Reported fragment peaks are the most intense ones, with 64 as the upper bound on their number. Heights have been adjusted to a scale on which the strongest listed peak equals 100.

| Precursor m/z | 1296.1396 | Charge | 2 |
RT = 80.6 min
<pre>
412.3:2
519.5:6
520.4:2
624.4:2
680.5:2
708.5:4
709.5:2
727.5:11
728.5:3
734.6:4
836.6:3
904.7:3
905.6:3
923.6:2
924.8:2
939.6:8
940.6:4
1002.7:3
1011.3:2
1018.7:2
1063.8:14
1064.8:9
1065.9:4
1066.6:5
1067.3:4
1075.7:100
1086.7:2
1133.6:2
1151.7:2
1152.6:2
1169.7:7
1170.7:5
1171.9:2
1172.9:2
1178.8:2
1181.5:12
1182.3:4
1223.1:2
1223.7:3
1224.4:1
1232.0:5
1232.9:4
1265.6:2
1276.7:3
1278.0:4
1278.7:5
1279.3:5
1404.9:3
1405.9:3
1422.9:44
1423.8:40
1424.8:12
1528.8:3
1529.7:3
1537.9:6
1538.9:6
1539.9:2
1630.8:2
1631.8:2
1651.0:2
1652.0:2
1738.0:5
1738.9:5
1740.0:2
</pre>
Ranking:
- ETPDPWQSLDPFDSLESKPFKK (confidence 0.99)
Molecular formula: C119H175N27O38
Calculated mass: 2590.2591 Da
Error: +2.1 ppm
Matched intensity: 46%
From protein: Condensin-2 complex subunit H2 (NCAPH2, Q6IBW4)
Position in protein: 312-333
Protein's organism: Homo sapiens
Assigned peaks: 519.5 [y4], 520.4 [y4 isotope], 708.5 [b6-18], 734.6 [y6], 836.6 [b7-18], 923.6 [b8-18], 924.8 [b8-18 isotope], 1063.8 [y9], 1064.8 [y9 isotope], 1151.7 [b10-18], 1169.7 [b10], 1170.7 [b10 isotope], 1178.8 [y10], 1181.5 [y20^2+], 1404.9 [y12-18], 1422.9 [y12], 1423.8 [y12 isotope], 1528.8 [b13], 1529.7 [b13 isotope], 1537.9 [y13], 1538.9 [y13 isotope], 1651.0 [y14], 1652.0 [y14 isotope], 1738.0 [y15], 1738.9 [y15 isotope]

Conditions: In terms of species, the sample is from Homo sapiens. Sample conditions: extract: on-bead tryptic digest of immunoprecipitate; method: Orbitrap Fusion Lumos, 50 cm C18 column. The proteins were cleaved with trypsin. Precursor fragmentation: CID. Expect fragment mass errors of up to 0.5 m/z.